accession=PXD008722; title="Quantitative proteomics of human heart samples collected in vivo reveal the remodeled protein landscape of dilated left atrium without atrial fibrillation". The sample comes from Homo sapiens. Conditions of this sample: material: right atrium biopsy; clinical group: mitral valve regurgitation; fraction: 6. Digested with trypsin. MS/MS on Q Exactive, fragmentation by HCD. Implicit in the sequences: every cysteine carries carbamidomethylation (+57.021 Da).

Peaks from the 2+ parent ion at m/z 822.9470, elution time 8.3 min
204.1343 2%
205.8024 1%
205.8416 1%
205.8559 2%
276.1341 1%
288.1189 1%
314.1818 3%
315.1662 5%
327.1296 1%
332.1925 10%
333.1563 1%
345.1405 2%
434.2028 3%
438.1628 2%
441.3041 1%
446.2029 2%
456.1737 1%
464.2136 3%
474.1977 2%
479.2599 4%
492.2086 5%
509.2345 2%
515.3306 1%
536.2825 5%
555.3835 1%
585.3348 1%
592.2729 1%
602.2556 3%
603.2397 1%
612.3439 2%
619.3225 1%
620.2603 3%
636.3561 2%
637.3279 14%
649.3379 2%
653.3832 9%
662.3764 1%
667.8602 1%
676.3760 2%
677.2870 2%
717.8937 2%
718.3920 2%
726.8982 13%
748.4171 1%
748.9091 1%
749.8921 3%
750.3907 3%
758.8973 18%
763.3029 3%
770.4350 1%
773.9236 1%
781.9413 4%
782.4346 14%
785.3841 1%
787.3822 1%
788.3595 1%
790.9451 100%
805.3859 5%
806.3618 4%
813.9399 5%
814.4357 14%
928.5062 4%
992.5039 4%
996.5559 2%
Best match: RRKPDTIEVQQM[Oxidation]K
How sure: fairly high
Intensity explained: 49% | Bond coverage: 6 of 12 | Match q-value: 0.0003 | Neutral mass: 1643.879 Da | Residues whose order the peaks leave open: R1-K3, P4-D5, T6-E8, V9-Q10
Explained peaks:
204.1343 2% ?
205.8024 1% ?
205.8416 1% ?
205.8559 2% ?
276.1341 1% ?
288.1189 1% ?
314.1818 3% ?
315.1662 5% ?
327.1296 1% ?
332.1925 10% ?
333.1563 1% ?
345.1405 2% ?
434.2028 3% ?
438.1628 2% ?
441.3041 1% b3
446.2029 2% ?
456.1737 1% ?
464.2136 3% ?
474.1977 2% ?
479.2599 4% ?
492.2086 5% ?
509.2345 2% ?
515.3306 1% ?
536.2825 5% ?
555.3835 1% ?
585.3348 1% y5-CH4SO
592.2729 1% ?
602.2556 3% ?
603.2397 1% ?
612.3439 2% b10^2
619.3225 1% ?
620.2603 3% ?
636.3561 2% b5-NH3
637.3279 14% ?
649.3379 2% y5
653.3832 9% b5
662.3764 1% ?
667.8602 1% b11-NH3^2
676.3760 2% b11^2
677.2870 2% ?
717.8937 2% ?
718.3920 2% ?
726.8982 13% ?
748.4171 1% ?
748.9091 1% ?
749.8921 3% b12^2
750.3907 3% b12^2 M+1
758.8973 18% ?
763.3029 3% ?
770.4350 1% ?
773.9236 1% ?
781.9413 4% ?
782.4346 14% ?
785.3841 1% ?
787.3822 1% ?
788.3595 1% ?
790.9451 100% prec-CH4SO^2
805.3859 5% ?
806.3618 4% ?
813.9399 5% prec-H2O^2
814.4357 14% prec-NH3^2
928.5062 4% y8-CH4SO
992.5039 4% y8
996.5559 2% b8